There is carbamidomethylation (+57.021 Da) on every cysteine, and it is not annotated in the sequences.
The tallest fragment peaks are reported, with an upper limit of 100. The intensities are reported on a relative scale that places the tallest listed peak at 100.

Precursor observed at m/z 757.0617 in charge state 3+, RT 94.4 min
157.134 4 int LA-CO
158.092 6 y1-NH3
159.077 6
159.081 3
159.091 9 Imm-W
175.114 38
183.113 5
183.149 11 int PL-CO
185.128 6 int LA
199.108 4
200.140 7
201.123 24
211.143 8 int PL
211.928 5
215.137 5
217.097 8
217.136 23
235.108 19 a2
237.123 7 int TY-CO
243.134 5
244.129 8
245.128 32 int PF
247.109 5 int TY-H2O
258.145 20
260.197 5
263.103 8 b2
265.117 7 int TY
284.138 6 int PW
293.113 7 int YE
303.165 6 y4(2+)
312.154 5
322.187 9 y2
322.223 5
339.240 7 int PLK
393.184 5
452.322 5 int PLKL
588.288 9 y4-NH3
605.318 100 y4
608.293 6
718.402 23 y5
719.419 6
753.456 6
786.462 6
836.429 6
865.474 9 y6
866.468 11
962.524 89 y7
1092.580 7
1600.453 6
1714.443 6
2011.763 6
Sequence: FDPLKLAETYEPFLPWFR, probability 0.90
Modified residues: none; Molecular formula: C113H157N23O27; Theoretical neutral mass: 2268.1619 Da; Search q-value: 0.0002; Protein's organism: Phaeodactylum tricornutum

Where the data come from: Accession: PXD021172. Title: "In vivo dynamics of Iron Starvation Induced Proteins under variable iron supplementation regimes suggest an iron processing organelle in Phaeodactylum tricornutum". Organism of origin: Phaeodactylum tricornutum. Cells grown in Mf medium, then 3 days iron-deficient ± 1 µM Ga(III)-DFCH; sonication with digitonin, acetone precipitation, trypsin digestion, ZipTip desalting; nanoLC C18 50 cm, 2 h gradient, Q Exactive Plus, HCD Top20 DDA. Sample details: material: cells. Digestion: trypsin. The experiment used Q Exactive Plus as its mass spectrometer.